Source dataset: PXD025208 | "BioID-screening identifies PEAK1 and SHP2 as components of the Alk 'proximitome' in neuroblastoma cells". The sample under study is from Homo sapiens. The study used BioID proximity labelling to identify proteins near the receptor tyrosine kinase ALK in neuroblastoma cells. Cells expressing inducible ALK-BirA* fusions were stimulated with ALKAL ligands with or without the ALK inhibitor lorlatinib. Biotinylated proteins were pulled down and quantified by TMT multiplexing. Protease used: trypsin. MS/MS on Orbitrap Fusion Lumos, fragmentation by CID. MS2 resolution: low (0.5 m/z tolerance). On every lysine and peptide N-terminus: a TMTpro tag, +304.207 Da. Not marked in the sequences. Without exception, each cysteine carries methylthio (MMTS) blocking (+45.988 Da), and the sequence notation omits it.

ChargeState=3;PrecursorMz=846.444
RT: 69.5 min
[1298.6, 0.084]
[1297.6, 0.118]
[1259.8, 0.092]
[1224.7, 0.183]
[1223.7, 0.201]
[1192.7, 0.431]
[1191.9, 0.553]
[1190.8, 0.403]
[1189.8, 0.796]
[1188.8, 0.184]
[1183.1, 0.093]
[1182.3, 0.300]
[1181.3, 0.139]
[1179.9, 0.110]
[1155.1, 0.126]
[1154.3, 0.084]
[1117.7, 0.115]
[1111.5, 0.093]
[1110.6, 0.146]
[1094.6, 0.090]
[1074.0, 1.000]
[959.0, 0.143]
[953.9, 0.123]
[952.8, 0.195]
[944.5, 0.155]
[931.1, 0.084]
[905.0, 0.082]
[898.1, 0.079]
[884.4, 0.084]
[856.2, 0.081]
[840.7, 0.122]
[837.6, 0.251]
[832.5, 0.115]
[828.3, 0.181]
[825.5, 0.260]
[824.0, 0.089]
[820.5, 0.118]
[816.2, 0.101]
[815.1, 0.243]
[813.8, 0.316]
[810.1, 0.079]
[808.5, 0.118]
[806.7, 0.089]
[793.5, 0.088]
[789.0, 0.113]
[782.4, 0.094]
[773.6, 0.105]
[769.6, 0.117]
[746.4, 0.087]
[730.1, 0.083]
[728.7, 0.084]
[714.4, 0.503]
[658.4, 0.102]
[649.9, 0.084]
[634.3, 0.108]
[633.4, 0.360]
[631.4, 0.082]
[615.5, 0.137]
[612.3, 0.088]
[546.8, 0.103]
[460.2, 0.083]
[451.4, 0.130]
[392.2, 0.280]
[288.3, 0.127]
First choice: SPGSPPGPELPIETALDDRER
ID confidence: 0.99
Competing matches: none found
Modifications: only the fixed ones
Calculated monoisotopic mass: 2536.3094 Da
Intensity explained: 35%
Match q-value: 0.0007
Source protein: Partitioning defective 3 homolog (PARD3, Q8TEW0)
Protein positions: 692-712
Annotation: 288.3 y4²⁺; 392.2 b1; 460.2 y3; 612.3 b10²⁺; 633.4 b4; 634.3 b4 iso1; 714.4 y12²⁺; 832.5 b14²⁺; 840.7 parent-H2O³⁺; 856.2 y15²⁺; 884.4 b7; 1074.0 y20²⁺; 1110.6 b9; 1111.5 b9 iso1; 1117.7 b19²⁺; 1182.3 b20²⁺; 1223.7 b10; 1224.7 b10 iso1